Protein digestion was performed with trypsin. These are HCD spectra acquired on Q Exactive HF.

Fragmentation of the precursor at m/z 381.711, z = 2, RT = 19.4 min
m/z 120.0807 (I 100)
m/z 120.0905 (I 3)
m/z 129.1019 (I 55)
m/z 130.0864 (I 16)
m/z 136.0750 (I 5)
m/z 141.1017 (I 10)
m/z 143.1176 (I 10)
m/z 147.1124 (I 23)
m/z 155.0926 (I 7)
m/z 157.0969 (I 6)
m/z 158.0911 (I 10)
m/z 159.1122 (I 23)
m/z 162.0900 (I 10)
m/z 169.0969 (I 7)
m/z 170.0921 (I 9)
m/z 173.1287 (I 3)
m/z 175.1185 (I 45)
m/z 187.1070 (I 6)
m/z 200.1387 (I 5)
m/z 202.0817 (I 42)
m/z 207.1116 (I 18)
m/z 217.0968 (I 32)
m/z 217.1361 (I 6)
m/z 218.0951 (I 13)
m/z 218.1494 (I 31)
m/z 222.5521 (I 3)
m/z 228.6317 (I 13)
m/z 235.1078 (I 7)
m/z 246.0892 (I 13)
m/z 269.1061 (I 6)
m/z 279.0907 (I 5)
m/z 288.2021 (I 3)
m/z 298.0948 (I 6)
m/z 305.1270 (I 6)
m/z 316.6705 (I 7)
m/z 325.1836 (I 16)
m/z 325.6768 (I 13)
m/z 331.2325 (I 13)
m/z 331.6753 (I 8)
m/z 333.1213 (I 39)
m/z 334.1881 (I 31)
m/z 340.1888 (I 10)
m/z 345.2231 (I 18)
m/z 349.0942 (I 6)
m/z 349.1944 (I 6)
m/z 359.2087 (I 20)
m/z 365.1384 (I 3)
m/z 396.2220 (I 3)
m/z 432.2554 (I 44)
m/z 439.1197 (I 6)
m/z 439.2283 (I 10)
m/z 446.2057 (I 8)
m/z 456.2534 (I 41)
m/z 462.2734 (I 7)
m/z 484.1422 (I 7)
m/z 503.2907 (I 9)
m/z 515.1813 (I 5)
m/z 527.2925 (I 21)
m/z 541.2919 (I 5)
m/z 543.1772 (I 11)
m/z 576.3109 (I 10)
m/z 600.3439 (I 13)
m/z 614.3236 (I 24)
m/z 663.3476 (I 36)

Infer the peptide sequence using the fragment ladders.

Taking the precursor at m/z 381.711 with its charge of 2+, we get a neutral mass of 761.407 Da.

y ions read from the C-terminal end; the starting point is water plus a proton (19.018):
y1 147.1124: +128.0946 = K
y2 218.1494: +71.0370 = A
y3 331.2325: +113.0831 = L/I
y4 462.2734: +131.0409 = M
y5 576.3109: +114.0375 = N
y6 663.3476: +87.0367 = S
Final y -> MH+: 99.07 = V

Matched peptide: VSNMIAK. Calculated mass: 761.411 Da. Note that the steps do not separate L from I.

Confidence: almost certain
Peak assignments: 147.1124 -> y1, 218.1494 -> y2, 331.2325 -> y3, 462.2734 -> y4, 576.3109 -> y5, 663.3476 -> y6, 187.1070 -> b2, 129.1019 -> y1-H2O, 130.0864 -> y1-NH3, 200.1387 -> y2-H2O, 169.0969 -> b2-H2O, 159.1122 -> a2